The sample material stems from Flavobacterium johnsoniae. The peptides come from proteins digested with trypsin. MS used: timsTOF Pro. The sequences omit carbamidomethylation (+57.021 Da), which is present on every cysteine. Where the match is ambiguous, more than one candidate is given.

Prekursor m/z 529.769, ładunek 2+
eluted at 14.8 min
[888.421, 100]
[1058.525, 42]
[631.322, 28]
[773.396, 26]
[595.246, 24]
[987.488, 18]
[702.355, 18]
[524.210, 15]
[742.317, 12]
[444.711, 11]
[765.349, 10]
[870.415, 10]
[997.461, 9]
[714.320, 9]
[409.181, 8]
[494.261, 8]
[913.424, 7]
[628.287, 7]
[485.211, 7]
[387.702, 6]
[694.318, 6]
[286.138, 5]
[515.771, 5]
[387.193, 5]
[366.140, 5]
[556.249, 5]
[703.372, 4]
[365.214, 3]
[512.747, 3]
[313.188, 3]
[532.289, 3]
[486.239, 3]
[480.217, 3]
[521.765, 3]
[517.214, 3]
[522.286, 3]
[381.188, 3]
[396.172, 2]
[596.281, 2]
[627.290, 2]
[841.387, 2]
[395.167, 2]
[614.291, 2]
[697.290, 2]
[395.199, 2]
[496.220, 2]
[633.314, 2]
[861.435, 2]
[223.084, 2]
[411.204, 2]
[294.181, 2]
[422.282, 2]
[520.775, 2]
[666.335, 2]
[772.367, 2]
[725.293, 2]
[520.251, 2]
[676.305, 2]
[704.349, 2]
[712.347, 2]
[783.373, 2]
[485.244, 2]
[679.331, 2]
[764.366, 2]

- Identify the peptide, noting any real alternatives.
  AVDAAHEAFK - almost certain, 99%

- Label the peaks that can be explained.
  {"b3": 286.14, "y2": 294.18, "y3": 365.21, "y7 2+": 387.19, "internal DAAH": 395.17, "internal AAHE": 409.18, "y8 2+": 444.71, "internal HEAF": 485.21, "y9-H2O 2+": 485.24, "y4": 494.26, "y5-NH3": 614.29, "y5": 631.32, "b7-H2O": 676.31, "b7": 694.32, "y6": 702.36, "b8": 765.35, "y7": 773.40, "y8-H2O": 870.42, "y8": 888.42, "y9": 987.49, "prec": 1058.53}

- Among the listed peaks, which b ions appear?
  b3, b7 and b8.

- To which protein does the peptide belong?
  Aldehyde dehydrogenase (SAMN05444388_11013, A0A1M5SI97), residues 56 to 65.